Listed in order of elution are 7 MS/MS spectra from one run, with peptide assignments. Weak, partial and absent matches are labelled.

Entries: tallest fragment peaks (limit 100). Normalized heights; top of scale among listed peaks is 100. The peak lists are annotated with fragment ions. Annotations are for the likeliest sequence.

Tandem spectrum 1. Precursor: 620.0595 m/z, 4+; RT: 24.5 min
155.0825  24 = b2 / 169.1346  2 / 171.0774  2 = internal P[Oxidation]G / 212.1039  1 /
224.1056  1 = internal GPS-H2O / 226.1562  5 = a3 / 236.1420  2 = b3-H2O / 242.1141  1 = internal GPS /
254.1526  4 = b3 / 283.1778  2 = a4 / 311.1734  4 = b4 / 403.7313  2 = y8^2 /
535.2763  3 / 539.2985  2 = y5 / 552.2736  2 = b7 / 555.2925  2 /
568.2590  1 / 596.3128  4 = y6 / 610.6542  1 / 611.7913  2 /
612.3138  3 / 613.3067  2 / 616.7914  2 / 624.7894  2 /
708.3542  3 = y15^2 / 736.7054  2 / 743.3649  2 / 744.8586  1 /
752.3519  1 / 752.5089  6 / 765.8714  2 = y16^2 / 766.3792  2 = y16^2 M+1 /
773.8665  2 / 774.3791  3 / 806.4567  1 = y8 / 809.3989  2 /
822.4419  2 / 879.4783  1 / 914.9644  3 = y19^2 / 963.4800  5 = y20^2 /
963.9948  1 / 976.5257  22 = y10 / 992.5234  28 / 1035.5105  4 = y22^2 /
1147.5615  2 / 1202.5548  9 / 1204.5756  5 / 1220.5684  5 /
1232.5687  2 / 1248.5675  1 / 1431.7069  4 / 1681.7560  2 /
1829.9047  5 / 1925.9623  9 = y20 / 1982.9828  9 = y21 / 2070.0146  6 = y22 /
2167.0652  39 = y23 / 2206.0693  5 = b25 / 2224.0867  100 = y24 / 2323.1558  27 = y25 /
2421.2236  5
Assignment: GPVGPSGPP[Oxidation]GKDGTSGHP[Oxidation]GPIGPP[Oxidation]GPR
Chance of being right: 45%
Could also be: GPVGPSGPPGKDGTSGHP[Oxidation]GPIGPP[Oxidation]GP[Oxidation]R [5%]; GPVGPSGPPGKDGTSGHP[Oxidation]GPIGP[Oxidation]P[Oxidation]GPR [5%]
Measured neutral mass: 2476.209 Da

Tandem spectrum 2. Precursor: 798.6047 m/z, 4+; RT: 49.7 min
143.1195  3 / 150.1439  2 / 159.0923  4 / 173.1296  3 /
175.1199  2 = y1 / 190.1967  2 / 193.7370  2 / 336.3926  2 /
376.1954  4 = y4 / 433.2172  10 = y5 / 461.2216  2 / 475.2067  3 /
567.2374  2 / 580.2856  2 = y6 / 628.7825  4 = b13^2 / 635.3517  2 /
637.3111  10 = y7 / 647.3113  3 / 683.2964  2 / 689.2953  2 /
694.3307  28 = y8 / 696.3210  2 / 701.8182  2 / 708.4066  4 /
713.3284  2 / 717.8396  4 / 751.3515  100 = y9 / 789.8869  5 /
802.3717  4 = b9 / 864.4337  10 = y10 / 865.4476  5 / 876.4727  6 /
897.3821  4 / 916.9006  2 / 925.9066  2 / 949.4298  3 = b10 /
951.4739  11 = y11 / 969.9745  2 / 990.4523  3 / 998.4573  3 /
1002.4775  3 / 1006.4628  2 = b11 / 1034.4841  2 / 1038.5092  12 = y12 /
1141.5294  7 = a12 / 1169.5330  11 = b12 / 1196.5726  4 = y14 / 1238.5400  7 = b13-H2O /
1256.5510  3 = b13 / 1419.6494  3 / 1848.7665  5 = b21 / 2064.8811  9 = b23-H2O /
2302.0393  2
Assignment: VC[Carbamidomethyl]GR[Methyl]GGGGSFGYSYGGGSGGGFSASSLGGGFGGGSR
Chance of being right: 35%
Measured neutral mass: 3190.390 Da

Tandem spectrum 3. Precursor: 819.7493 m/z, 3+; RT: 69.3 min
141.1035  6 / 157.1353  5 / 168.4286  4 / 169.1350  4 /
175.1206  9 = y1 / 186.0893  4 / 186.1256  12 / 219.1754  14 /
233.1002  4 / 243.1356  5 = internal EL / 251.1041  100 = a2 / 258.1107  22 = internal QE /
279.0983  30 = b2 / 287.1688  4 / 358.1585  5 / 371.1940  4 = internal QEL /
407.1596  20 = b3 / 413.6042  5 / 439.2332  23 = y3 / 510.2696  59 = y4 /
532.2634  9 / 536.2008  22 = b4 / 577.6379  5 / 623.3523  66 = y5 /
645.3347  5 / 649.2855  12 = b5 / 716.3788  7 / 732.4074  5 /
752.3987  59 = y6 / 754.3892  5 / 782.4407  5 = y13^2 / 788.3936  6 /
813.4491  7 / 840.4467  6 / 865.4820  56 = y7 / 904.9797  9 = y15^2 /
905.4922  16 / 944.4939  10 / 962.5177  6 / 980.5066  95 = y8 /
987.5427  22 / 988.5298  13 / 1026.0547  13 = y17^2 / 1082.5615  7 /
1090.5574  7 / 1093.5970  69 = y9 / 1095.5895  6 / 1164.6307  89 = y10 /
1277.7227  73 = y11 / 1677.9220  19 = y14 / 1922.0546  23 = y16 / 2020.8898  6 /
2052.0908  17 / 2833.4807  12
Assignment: DYQELMNTK[Carbamidomethyl]LALDLEIATYR
Chance of being right: 70%
Measured neutral mass: 2456.226 Da

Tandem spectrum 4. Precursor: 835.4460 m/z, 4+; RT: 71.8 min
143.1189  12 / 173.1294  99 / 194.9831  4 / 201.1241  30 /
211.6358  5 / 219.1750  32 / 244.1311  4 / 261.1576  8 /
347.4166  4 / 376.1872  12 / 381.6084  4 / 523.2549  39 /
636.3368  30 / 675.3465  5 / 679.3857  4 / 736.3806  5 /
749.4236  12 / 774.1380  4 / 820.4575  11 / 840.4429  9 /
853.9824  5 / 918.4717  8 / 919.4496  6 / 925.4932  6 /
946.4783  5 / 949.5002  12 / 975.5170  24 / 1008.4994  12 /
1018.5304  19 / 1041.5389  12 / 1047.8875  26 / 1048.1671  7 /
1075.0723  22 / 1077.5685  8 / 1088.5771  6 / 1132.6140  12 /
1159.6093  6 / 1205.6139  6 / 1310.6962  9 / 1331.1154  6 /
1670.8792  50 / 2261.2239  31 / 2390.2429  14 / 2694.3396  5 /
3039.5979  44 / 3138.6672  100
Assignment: no peptide assigned
Measured neutral mass: 3337.755 Da

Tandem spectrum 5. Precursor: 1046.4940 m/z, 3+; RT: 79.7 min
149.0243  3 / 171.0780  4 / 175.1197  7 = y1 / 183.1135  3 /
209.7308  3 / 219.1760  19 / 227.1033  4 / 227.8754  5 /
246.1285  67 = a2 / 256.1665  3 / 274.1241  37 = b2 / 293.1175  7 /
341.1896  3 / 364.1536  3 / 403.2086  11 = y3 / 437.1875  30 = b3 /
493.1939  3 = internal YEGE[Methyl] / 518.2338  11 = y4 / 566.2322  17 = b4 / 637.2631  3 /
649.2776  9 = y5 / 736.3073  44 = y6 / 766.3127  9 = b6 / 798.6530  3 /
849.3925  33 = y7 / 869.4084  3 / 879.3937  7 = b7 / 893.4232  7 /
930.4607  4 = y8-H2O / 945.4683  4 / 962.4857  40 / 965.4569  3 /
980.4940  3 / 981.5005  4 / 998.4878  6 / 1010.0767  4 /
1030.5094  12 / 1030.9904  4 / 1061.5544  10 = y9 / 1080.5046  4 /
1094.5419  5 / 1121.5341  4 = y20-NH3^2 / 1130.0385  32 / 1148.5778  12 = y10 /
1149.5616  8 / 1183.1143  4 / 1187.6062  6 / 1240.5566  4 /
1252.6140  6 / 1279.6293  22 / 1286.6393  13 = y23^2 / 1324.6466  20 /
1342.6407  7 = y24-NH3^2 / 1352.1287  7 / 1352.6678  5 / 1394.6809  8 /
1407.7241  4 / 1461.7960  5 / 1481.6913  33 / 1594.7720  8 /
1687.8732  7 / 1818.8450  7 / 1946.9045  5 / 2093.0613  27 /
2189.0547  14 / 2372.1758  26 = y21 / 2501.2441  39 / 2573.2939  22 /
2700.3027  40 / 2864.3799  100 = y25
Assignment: C[Carbamidomethyl]LYEGE[Methyl]ITQIQSHISDTSIVLSMDNNR
Chance of being right: 65%
Could also be: C[Carbamidomethyl]LYE[Methyl]GEITQIQSHISDTSIVLSMDNNR [15%]
Measured neutral mass: 3136.460 Da

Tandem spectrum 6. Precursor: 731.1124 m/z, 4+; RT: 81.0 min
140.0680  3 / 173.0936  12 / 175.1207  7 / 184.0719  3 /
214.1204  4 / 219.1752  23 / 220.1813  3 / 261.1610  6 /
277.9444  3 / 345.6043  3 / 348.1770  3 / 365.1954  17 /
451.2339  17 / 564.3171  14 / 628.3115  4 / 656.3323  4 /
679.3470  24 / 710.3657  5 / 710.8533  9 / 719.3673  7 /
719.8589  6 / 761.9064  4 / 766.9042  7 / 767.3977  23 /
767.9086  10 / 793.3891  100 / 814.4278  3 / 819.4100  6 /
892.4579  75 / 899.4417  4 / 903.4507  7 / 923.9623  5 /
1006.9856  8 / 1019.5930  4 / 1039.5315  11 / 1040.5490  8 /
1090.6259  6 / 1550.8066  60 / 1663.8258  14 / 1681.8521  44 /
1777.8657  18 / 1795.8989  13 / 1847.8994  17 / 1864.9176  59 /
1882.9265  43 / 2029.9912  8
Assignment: no peptide assigned
Measured neutral mass: 2920.420 Da

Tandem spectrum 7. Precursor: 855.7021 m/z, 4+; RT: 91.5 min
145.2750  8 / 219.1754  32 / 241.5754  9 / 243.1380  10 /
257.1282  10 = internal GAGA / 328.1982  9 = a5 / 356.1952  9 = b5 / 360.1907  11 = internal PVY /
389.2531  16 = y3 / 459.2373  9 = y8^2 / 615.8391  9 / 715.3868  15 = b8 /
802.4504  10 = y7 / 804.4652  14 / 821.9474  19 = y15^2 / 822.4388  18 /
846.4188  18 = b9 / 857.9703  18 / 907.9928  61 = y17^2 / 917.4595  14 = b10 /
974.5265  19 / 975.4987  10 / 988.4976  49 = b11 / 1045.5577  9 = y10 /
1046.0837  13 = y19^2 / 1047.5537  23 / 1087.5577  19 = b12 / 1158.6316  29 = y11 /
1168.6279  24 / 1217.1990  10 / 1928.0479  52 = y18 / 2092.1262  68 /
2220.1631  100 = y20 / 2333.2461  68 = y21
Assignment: VGAGAPVYMAAVLEYLTAEILELAGN[Deamidated]AARDNKK
Chance of being right: 75%
Could also be: VGAGAPVYMAAVLEYLTAEILELAGNAAR[Deamidated]DNKK [5%]
Measured neutral mass: 3418.779 Da

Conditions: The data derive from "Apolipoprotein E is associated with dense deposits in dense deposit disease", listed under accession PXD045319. The sample material stems from Homo sapiens. The sample: material: laser-microdissected glomeruli (FFPE kidney biopsy); clinical group: dense deposit disease. Cleavage enzyme: trypsin.